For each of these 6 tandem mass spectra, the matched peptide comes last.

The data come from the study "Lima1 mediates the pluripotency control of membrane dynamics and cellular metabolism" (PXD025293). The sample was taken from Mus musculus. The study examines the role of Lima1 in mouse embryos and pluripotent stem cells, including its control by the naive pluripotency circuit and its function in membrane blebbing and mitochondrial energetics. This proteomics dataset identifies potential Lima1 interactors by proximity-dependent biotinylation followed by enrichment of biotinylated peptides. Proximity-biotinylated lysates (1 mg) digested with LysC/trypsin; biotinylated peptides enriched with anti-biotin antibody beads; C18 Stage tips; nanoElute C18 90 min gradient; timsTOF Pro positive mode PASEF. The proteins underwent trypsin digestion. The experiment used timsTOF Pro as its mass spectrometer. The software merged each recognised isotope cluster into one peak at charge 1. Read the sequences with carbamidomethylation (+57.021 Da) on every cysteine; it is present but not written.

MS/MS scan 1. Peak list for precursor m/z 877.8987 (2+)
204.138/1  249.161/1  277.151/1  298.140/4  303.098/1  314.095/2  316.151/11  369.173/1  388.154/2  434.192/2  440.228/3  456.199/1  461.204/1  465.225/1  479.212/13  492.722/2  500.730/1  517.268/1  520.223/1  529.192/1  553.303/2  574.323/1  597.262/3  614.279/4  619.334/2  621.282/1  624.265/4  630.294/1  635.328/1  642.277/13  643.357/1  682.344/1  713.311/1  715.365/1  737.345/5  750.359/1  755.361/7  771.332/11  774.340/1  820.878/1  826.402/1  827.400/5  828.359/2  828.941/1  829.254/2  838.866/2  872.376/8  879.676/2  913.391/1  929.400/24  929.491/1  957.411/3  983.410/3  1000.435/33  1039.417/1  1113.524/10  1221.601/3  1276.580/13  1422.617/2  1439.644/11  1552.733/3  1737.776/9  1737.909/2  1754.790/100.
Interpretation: DSIYYIAGTCGNHQR, 99%
Species: Mus musculus
Identified fragments:
298.140	b3-H2O
316.151	b3
456.199	y8-H2O 2+
461.204	b4-H2O
479.212	b4
500.730	y9 2+
553.303	internal IYYI
614.279	a5
624.265	b5-H2O
642.277	b5
737.345	b6-H2O
755.361	b6
771.332	y6
826.402	b7
872.376	y7
929.400	y8
983.410	y9-NH3
1000.435	y9
1113.524	y10
1276.580	y11
1422.617	y12-NH3
1439.644	y12
1552.733	y13
1754.790	prec

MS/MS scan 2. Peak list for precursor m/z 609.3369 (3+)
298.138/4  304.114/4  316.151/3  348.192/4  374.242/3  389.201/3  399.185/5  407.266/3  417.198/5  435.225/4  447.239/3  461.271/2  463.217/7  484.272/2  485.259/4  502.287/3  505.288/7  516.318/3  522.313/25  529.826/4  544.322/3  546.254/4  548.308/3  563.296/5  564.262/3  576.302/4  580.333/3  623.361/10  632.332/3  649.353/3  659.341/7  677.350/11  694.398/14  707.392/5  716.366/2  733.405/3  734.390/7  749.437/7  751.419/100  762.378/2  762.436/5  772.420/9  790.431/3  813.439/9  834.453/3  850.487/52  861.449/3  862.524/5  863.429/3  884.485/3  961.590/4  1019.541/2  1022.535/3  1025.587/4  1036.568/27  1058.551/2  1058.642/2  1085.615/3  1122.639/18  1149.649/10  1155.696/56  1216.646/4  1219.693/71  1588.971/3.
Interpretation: LTDSLFLWVGATPHLR, 95%
Species: Mus musculus
Identified fragments:
298.138	internal DSL-H2O
304.114	internal TDS
316.151	internal DSL
348.192	internal SLF
374.242	internal LFL
389.201	a4
399.185	b4-H2O
417.198	b4
447.239	internal FLW
461.271	internal SLFL
463.217	internal DSLF
505.288	y4-NH3
522.313	y4
623.361	y5
649.353	a6
659.341	b6-H2O
677.350	b6
694.398	y6
733.405	y7-H2O
734.390	y7-NH3
751.419	y7
762.436	a7
772.420	b7-H2O
790.431	b7
850.487	y8
1019.541	y9-NH3
1036.568	y9
1149.649	y10

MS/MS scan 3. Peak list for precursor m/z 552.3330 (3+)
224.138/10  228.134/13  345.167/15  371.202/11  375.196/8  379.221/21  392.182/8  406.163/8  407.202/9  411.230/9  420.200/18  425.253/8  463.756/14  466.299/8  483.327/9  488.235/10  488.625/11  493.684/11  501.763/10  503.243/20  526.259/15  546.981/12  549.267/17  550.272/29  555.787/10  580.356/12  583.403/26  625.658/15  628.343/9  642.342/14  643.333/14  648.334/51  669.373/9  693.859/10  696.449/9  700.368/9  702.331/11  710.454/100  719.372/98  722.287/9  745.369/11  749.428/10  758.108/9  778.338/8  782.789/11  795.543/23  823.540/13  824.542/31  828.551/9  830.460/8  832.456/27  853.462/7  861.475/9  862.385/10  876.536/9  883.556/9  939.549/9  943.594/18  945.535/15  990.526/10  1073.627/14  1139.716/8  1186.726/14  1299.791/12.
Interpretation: KLQVLQLLAVLCEK, 85%
Species: Mus musculus
Identified fragments:
549.267	y4
648.334	y5
710.454	b6
719.372	y6
795.543	a7
823.540	b7
832.456	y7
945.535	y8

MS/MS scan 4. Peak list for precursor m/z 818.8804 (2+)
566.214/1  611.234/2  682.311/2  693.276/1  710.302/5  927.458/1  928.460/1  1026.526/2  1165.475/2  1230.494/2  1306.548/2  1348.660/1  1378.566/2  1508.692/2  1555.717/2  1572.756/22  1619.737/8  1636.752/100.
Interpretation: GACANHVSTM[Oxidation]ANFLK, 90%
Species: Mus musculus
Identified fragments:
611.234	b6
682.311	a7
693.276	b7-NH3
710.302	b7
927.458	y8
928.460	y8 M+1
1026.526	y9
1230.494	b12
1348.660	y12
1508.692	y13
1636.752	prec

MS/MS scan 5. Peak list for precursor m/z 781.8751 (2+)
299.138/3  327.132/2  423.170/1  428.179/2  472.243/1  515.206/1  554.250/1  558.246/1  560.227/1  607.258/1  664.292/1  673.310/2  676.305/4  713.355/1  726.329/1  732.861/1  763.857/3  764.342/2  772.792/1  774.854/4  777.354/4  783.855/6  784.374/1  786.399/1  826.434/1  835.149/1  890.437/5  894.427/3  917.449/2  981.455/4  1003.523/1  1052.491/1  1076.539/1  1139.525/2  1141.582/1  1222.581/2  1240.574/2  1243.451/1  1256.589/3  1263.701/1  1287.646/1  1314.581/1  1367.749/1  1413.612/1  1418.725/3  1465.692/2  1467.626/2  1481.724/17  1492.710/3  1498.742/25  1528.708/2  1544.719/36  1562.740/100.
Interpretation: QM[Oxidation]FHIITGPNM[Oxidation]GGK, 90%
Species: Mus musculus
Identified fragments:
423.170	b3
560.227	b4
673.310	b5
676.305	y7
713.355	y8-CH4SO
777.354	y8
786.399	b6
826.434	y9-CH4SO
890.437	y9
1003.523	y10
1287.646	y12
1562.740	prec

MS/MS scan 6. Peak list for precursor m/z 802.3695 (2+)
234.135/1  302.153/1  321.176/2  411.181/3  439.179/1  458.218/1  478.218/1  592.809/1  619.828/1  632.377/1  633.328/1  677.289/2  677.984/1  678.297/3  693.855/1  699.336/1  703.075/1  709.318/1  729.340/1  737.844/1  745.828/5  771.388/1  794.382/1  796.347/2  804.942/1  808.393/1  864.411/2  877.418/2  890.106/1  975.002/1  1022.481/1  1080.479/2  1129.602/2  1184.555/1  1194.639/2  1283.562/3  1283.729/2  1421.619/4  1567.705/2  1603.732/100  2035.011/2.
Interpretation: LHCLHFSSWDSSK, 90%
Species: Mus musculus
Identified fragments:
321.176	y3
411.181	b3
709.318	y6
745.828	y12 2+
796.347	y7
808.393	b6
877.418	b7-H2O
1080.479	y9
1283.562	b10
1603.732	prec